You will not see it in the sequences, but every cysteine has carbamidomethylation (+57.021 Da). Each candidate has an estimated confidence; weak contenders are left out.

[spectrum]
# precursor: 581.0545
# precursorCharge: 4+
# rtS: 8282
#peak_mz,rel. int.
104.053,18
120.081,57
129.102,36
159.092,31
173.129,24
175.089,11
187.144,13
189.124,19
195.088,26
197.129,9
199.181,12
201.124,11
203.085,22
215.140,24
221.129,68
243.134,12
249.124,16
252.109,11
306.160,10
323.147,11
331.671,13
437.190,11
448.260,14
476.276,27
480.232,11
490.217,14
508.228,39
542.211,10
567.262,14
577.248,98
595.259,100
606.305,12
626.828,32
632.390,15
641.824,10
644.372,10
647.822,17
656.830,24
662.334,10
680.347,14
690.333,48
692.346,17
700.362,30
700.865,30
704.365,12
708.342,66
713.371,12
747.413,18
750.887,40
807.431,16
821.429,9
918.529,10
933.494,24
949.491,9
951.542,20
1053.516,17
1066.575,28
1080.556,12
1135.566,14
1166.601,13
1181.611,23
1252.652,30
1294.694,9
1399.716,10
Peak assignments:
y2	189.124
y4	448.260
y8	951.542
y8++	476.276
y9	1066.575
y10	1252.652
y10++	626.828
y11	1399.716
y11++	700.362
y12++	750.887
y13++	807.431
b2	195.088
b3	252.109
b4	323.147
b6	437.190
b7	508.228
b8	595.259
b9	708.342
b10	821.429
b7-H2O	490.217
b8-H2O	577.248
b9-H2O	690.333
a7	480.232
a8	567.262
a9	680.347
internal-SI-CO	173.129
internal-MA-CO	175.089
internal-LT-CO	187.144
internal-LT-H2O	197.129
internal-SI	201.124
internal-MA	203.085
internal-LT	215.140
internal-TF-CO	221.129
internal-TF	249.124
imm M	104.053
imm F	120.081
imm W	159.092
y11++ isotope	700.865
First choice: GHGAGGASILTFWDARLYKMAV
P(correct): 0.99
Other possibilities: n/a
Mods: none
Share of listed intensity explained: 74%
Cleavages seen: 14 of 21
Precursor neutral mass: 2320.189 Da
Order not shown by the fragments: G1-H2, A15-Y18, K19-M20, A21-V22

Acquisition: The sample originates from Homo sapiens. Sample details: material: stimulated saliva; extract: LysC and trypsin digest; method: nano-LC C18 reversed phase, Q Exactive HF, top12 DDA HCD. Fragmentation mode: HCD.